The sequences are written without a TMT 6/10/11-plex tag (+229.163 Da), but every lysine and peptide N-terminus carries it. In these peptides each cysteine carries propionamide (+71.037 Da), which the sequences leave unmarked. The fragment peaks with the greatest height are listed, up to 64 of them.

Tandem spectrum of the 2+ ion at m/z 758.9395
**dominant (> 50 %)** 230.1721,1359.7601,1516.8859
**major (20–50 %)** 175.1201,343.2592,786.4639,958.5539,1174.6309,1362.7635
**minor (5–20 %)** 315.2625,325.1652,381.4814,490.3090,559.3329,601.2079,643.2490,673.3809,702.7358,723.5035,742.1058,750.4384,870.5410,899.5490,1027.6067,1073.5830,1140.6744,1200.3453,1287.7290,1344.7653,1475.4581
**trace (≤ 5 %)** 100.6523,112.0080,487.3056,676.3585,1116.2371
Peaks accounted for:
- y1, 175.1201
- y8, 958.5539
- y9, 1073.5830
- y10, 1174.6309
- b1, 343.2592
- b3, 559.3329
- b4, 673.3809
- b5, 786.4639
- b6, 899.5490
- b7, 1027.6067
- b8, 1140.6744
- a1, 315.2625
- precursor-NH3++, 750.4384
- precursor, 1516.8859
- intact tag, 230.1721
Suggested sequence: ITDNLLQLMAR
Confidence in the match: 99%
PTMs: only the fixed ones | Theoretical neutral mass: 1515.8646 Da | Precursor mass error: -0.1 ppm | Matched intensity: 64% | From protein: Vacuolar fusion protein MON1 homolog A (Mon1a, Q6PDG8) | Protein positions: 275-285 | Taxon: Mus musculus | Residues the ladder does not order: M9-A10

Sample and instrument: Organism of origin: Mus musculus. Recorded for this sample: material: brain myelin; mixed conditions: wild type and FA2H knockout at 6, 13 and 17 months. Protease for the digest: trypsin. What were the spectra measured on? LTQ Orbitrap Velos. Processing: isotope clusters collapsed and converted to charge 1; other peaks left as measured.